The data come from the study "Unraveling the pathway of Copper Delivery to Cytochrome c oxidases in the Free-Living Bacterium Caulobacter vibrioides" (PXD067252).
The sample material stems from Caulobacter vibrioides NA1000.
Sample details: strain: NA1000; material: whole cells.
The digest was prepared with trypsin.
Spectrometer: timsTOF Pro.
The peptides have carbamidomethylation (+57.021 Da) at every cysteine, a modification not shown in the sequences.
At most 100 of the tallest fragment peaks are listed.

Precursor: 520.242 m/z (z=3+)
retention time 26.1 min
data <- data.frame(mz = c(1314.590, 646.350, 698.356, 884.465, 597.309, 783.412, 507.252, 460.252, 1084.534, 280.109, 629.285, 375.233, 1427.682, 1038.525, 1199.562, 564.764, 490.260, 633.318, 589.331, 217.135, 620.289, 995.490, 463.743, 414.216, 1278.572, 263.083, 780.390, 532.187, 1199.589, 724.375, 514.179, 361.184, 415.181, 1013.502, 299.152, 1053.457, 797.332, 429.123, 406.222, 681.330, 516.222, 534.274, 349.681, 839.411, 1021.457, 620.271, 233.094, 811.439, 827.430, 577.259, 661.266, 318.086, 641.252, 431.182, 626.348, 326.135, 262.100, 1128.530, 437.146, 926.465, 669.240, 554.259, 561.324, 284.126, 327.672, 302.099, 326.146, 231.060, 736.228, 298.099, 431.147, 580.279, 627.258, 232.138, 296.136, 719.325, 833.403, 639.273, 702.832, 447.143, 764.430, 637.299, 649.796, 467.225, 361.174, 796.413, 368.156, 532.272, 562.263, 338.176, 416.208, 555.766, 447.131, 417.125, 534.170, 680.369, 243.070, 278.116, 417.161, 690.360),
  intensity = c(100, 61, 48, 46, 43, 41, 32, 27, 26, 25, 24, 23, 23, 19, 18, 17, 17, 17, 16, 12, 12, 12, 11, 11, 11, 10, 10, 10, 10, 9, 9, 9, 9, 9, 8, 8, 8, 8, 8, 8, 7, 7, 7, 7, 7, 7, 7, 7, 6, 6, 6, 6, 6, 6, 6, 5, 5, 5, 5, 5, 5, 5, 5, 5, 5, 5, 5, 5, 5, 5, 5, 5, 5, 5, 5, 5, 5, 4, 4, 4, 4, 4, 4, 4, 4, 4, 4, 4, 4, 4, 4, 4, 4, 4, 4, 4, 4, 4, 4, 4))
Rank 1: MIDDAETHGVDLSR (0.99)
PTMs: none
Elemental formula: C63H103N19O25S
Calculated monoisotopic mass: 1557.7093 Da
Matched intensity: 41%
Peak annotations:
- a2, 217.135
- int THG, 296.136
- int DDA, 302.099
- int ETH, 368.156
- y3, 375.233
- int IDDA, 415.181
- int DAET, 417.161
- y4, 490.260
- y9^2+, 507.252
- y5, 589.331
- y6, 646.350
- y7, 783.412
- y8, 884.465
- y9-18, 995.490
- y9, 1013.502
- y10, 1084.534
- y11, 1199.562
- y12, 1314.590
- y13, 1427.682